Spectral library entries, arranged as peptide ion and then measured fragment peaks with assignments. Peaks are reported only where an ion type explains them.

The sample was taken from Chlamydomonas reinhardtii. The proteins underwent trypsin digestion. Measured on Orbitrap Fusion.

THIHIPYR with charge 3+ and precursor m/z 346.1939
110.071 20 imm H
136.076 53 imm Y
158.092 20 y(1)-NH3
175.119 100 y(1)
218.121 18 y(3)^2+
239.114 31 b(2)
245.131 12 b(4)^2+
321.155 17 y(2)-NH3
334.187 7 b(3)-H2O
338.182 16 y(2)
352.197 37 b(3)
418.208 16 y(3)-NH3
435.235 96 y(3)
461.262 16 a(4)
489.256 31 b(4)
548.318 7 y(4)
685.376 7 y(5)
Probability correct: 0.99